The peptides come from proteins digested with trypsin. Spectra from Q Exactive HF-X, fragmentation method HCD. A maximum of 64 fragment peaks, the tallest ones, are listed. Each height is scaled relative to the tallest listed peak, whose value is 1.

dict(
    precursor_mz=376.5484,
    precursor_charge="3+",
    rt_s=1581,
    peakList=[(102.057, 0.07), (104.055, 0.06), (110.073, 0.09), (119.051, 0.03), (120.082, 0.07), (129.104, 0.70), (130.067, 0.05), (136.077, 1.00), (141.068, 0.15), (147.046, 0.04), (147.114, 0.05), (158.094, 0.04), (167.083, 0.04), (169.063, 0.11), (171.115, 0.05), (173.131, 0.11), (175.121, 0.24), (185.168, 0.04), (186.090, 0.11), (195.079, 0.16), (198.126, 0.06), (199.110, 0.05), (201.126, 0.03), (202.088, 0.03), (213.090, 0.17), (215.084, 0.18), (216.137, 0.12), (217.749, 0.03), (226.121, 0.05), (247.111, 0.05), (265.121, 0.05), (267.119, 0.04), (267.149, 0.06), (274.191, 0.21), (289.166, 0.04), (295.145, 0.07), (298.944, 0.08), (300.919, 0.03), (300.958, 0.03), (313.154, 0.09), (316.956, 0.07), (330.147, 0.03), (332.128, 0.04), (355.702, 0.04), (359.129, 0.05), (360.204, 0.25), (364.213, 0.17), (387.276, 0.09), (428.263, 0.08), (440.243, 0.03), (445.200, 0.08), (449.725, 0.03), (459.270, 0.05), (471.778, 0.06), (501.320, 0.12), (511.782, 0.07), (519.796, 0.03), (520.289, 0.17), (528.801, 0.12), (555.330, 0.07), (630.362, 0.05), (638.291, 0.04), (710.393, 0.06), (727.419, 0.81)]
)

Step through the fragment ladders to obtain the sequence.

The neutral mass is 1126.623 Da for the 3+ precursor at m/z 376.5484.

y ladder from the C-terminus, baseline water + proton = 19.018:
y1 175.121: +156.103 = R
y2 274.191: +99.070 = V
y3 387.276: +113.085 = L/I
y4 501.320: +114.044 = N
y5 630.362: +129.042 = E
y6 727.419: +97.057 = P
From the last y ion up to MH+: 400.21 = a gap, not read here

Result: [gap 400.21]PENLVR, incomplete where a mass is shown. Leu and Ile weigh the same, so both are written L.

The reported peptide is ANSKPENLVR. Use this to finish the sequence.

Gap 400.21 -> ANSK (400.207)
The peptide's calculated mass is 1126.609 Da.

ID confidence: near certain
Fragment matches: Imm-E = 102.06, a2 = 158.09, b2-NH3 = 169.06, y1 = 175.12, b2 = 186.09, y2 = 274.19, y6-NH3++ = 355.70, y6++ = 364.21, y3 = 387.28, y7++ = 428.26, y8++ = 471.78, y4 = 501.32, y9-H2O++ = 519.80, y9-NH3++ = 520.29, y9++ = 528.80, y5 = 630.36, y6-NH3 = 710.39, y6 = 727.42